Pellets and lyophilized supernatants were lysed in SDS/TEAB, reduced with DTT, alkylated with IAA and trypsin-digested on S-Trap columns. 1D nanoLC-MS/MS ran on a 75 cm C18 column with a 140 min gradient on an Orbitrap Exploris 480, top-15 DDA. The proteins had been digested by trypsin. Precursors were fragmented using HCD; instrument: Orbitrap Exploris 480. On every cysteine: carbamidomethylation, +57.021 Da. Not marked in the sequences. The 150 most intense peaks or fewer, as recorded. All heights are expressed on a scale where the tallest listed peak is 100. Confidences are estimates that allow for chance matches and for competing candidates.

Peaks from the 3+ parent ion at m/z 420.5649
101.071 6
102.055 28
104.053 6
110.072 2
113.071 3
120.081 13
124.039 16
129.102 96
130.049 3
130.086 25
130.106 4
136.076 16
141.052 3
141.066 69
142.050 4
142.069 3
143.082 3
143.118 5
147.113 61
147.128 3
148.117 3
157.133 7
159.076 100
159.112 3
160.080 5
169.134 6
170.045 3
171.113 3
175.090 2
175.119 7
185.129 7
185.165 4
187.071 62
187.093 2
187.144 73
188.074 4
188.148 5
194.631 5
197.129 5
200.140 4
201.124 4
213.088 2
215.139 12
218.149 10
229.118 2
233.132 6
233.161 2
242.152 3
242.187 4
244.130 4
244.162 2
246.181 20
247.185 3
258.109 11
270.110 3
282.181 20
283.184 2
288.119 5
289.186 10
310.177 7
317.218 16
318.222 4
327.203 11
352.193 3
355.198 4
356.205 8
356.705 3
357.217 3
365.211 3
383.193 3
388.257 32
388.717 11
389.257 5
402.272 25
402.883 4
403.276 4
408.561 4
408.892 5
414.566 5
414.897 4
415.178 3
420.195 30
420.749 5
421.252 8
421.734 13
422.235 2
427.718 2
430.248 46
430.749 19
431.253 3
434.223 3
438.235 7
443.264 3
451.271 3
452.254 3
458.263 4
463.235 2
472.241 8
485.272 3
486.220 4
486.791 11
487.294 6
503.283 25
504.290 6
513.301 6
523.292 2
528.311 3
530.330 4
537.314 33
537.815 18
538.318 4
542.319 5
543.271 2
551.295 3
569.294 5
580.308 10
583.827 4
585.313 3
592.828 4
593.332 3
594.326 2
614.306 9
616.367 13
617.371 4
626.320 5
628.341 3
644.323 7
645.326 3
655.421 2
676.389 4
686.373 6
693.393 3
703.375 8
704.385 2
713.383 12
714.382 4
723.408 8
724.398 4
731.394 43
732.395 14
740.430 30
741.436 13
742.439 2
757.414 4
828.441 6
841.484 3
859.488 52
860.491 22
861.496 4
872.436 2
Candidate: GETIKDLDAAVK (prob. 99%)
Monoisotopic mass: 1258.6769 Da; Intensity explained: 64%; Bonds covered: 10 of 11; Measured neutral mass: 1258.673 Da; Order taken from the database: G1-E2
Assignments: Imm-E at 102.055, y1-H2O at 129.102, y1-NH3 at 130.086, y1-H2O isotope at 130.106, int. AA at 143.082, int. AV-CO at 143.118, y1 at 147.113, y1 isotope at 148.117, a2 at 159.076, y3²⁺ at 159.112, a2 isotope at 160.080, int. AV at 171.113, b2 at 187.071, int. TI-CO at 187.144, b2 isotope at 188.074, int. TI-CO isotope at 188.148, y4²⁺ at 194.631, int. TI-H2O at 197.129, int. DL-CO at 201.124, int. TI at 215.139, int. DL at 229.118, int. AAV at 242.152, int. IK at 242.187, int. KD at 244.130, y2 at 246.181, y2 isotope at 247.185, int. DAA at 258.109, b3-H2O at 270.110, b3 at 288.119, y3 at 317.218, y3 isotope at 318.222, b4-H2O at 383.193, y4 at 388.257, y4 isotope at 389.257, precursor-H2O³⁺ at 414.566, precursor-H2O³⁺ isotope at 414.897, b8-H2O²⁺ at 427.718, y8²⁺ at 430.248, y8²⁺ isotope at 430.749, y8²⁺ 2nd isotope at 431.253, int. TIKD at 458.263, b9-H2O²⁺ at 463.235, b9²⁺ at 472.241, y5-H2O at 485.272, y9²⁺ at 486.791, y9²⁺ isotope at 487.294, y5 at 503.283, y5 isotope at 504.290, y10-H2O²⁺ at 528.311, y10²⁺ at 537.314, y10²⁺ isotope at 537.815, y10²⁺ 2nd isotope at 538.318, y11-H2O²⁺ at 592.828, y11-H2O²⁺ isotope at 593.332, y6 at 616.367, y6 isotope at 617.371, b6-H2O at 626.320, b6 at 644.323, b6 isotope at 645.326, y7-H2O at 713.383, y7-H2O isotope at 714.382, y7 at 731.394, y7 isotope at 732.395, b7 at 757.414, y8-H2O at 841.484, y8 at 859.488, y8 isotope at 860.491, y8 2nd isotope at 861.496, b8 at 872.436